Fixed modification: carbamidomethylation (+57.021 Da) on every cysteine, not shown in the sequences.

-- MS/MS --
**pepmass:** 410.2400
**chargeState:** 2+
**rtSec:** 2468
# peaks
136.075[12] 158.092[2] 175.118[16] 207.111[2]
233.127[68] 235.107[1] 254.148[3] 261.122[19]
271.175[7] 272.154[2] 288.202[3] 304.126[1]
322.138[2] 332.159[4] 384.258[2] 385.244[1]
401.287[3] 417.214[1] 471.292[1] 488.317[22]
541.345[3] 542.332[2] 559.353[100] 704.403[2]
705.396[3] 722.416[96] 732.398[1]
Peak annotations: 175.118 is y1+ | 288.202 is y2+ | 401.287 is y3+ | 488.317 is y4+ | 559.353 is y5+ | 261.122 is b2+ | 332.159 is b3+ | 158.092 is y1-NH3+ | 271.175 is y2-NH3+ | 384.258 is y3-NH3+ | 471.292 is y4-NH3+ | 541.345 is y5-H2O+ | 542.332 is y5-NH3+ | 233.127 is a2+ | 385.244 is internal IASL
Peptide: M(+15.99)IASLIR
Chance of being right: 0.99
Explained intensity: 67%; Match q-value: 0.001; Protein: Probable N-acetylgalactosaminyltransferase 6 (gly-6, O61394); Observed mass: 818.465 Da; Residues the ladder does not order: M1-I2

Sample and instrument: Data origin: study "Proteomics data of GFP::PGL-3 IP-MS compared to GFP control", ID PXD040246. The sample was obtained from Caenorhabditis elegans. Sample conditions: material: embryos; treatment: heat stress (26 °C); extract: GFP-Trap immunoprecipitation. Digestion protease: trypsin. The peptide ions were fragmented by HCD; the mass spectrometer was Orbitrap Exploris 480.